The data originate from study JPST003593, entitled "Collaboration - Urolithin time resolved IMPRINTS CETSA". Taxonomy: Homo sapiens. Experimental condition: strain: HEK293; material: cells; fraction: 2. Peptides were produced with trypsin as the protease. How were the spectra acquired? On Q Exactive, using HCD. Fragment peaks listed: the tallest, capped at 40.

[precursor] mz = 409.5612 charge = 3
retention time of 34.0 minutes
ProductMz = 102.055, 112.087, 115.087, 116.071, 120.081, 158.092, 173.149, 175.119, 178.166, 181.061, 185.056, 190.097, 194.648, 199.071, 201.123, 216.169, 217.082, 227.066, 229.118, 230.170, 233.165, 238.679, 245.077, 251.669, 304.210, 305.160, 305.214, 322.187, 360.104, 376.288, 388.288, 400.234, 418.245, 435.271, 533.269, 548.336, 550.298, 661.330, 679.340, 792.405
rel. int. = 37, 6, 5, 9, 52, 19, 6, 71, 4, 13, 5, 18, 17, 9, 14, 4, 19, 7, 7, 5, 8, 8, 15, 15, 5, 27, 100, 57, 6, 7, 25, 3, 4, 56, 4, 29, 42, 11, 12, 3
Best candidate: K[TMTpro]DEDLFR (tentative, 50%); alternatively [TMTpro]-KDEDLFR (tentative, 40%)
These differ only in where the modification sits.
From protein: Barrier-to-autointegration factor (BANF1, O75531) | Location: 54-60 | Organism: Homo sapiens | Measured neutral mass: 1225.662 Da
Fragment annotation under the best match:
| m/z | ion |
|---|---|
| 102.055 | E immonium |
| 112.087 | R-NH3 immonium |
| 120.081 | F immonium |
| 158.092 | y1-NH3 |
| 175.119 | y1 |
| 201.123 | int. DL-CO |
| 217.082 | int. DE-CO |
| 227.066 | int. DE-H2O |
| 229.118 | int. DL |
| 245.077 | int. DE |
| 305.160 | y2-NH3 |
| 305.214 | tag ion |
| 322.187 | y2 |
| 360.104 | int. DED |
| 418.245 | y3-NH3 |
| 435.271 | y3 |
| 533.269 | y4-NH3 |
| 548.336 | b2 |
| 550.298 | y4 |
| 661.330 | y5-H2O |
| 679.340 | y5 |
| 792.405 | b4 |